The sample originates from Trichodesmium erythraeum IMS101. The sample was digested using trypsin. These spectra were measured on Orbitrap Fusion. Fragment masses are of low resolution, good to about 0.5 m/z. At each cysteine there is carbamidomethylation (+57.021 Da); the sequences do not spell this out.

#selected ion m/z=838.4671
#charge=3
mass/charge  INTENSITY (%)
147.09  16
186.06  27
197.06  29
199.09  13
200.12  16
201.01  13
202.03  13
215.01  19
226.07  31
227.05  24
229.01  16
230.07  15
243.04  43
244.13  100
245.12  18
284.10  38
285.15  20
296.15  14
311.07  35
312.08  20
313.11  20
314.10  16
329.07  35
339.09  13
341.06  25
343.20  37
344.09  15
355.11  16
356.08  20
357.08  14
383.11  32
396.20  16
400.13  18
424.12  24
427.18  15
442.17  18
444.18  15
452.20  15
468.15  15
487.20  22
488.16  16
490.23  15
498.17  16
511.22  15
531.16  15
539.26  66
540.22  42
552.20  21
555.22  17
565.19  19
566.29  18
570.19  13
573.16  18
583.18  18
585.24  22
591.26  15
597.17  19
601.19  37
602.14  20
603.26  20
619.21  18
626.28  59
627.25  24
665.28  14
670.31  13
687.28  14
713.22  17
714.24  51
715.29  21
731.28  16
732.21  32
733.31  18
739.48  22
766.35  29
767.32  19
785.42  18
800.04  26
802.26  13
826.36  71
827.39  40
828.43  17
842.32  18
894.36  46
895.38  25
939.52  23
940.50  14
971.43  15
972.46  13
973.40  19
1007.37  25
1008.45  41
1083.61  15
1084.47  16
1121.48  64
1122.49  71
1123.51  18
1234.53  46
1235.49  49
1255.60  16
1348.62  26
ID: IEAGTFLIAGAITNSDISISPVVPK
Estimated probability: 99%
Modified residues: none | Molecular formula: C114H189N27O36 | Precursor error: +0.2 ppm | Matched intensity: 32% | Cleavages seen: 15 of 24 | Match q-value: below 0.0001 | Protein: UDP-N-acetylglucosamine 1-carboxyvinyltransferase (murA, Q10ZM1) | Location: 267-291 | Protein's organism: Trichodesmium erythraeum | Precursor neutral mass: 2512.379 Da | Stretches of unproven order: I1-E2, A3-F6, I8-G10, A11-T13, S15-D16
Fragment ions:
y1 147.09
y2 244.13
y3 343.20
y4 442.17
y5 539.26
y6 626.28
y7 739.48
y8 826.36
y9 939.52
y12 1255.60
b2 243.04
b6 619.21
b7 732.21
b10 973.40
b14++ 687.28
y2-H2O 226.07
b6-H2O 601.19
a2 215.01
a5 444.18
a6 591.26
b6-H2O isotope 602.14
y6 isotope 627.25
b7 isotope 733.31
y8 isotope 827.39
y9 isotope 940.50